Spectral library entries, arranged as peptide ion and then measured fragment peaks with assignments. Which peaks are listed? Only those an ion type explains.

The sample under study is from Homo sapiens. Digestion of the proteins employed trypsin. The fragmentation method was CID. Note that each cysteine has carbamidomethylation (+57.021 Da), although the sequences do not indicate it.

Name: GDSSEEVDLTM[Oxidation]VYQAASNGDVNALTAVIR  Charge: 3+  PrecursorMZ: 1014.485
84.05 = 43 Imm-E-H2O, 136.08 = 216 Imm-Y, 175.12 = 269 y1, 242.08 = 41 b3-H2O
259.09 = 84 int. EE, 271.14 = 60 int. QAA, 288.20 = 343 y2, 363.16 = 58 int. YQA
374.13 = 63 int. SNGD, 387.27 = 224 y3, 391.19 = 36 int. VYQ, 445.19 = 90 int. SEEV
458.31 = 344 y4, 476.17 = 156 b5, 511.22 = 42 int. TM[Oxidation]VY, 559.35 = 662 y5
587.20 = 135 b6-H2O, 605.21 = 297 b6, 672.44 = 487 y6, 686.27 = 168 b7-H2O
692.36 = 52 y14-NH3 2+, 704.28 = 724 b7, 743.48 = 327 y7, 819.30 = 264 b8
857.52 = 999 y8, 914.38 = 79 b9-H2O, 932.39 = 429 b9, 956.59 = 281 y9
1033.43 = 225 b10, 1071.61 = 224 y10, 1128.63 = 640 y11, 1162.46 = 82 b11-H2O
1180.46 = 154 b11, 1242.67 = 398 y12, 1279.53 = 430 b12, 1312.67 = 81 y13-NH3
1329.71 = 725 y13, 1400.75 = 304 y14, 1442.57 = 123 b13, 1471.78 = 130 y15
1570.64 = 52 b14
Certainty: 0.99